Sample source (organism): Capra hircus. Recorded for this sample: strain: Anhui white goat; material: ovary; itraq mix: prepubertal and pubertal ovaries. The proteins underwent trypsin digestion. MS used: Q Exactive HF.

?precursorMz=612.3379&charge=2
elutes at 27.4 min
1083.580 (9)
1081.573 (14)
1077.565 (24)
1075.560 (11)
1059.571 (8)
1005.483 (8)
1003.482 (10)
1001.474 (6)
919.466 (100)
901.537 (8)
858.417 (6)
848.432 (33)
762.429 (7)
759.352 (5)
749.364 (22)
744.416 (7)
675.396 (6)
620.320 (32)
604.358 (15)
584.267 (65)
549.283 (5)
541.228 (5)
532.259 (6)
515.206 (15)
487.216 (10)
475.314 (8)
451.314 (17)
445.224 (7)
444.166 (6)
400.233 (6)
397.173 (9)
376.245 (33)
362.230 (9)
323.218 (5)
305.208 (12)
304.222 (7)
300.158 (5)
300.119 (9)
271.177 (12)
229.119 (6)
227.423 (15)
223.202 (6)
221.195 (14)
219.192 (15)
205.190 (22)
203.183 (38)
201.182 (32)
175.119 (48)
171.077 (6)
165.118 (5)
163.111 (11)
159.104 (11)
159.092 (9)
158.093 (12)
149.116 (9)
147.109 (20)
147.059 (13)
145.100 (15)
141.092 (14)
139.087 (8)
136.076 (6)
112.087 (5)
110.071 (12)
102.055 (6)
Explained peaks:
175.12	y1
549.28	y4
620.32	y5
749.36	y6
848.43	y7
376.25	b1
475.31	b2
604.36	b3
675.40	b4
762.43	b5
158.09	y1-NH3
271.18	y2-NH3
445.22	y3-NH3
532.26	y4-NH3
744.42	b5-H2O
300.16	int(VEA)
102.06	E immonium
112.09	R-NH3 immonium
Match: [iTRAQ8plex]-AVEASC[Propionamide]IR, leaning
Neutral mass: 1222.661 Da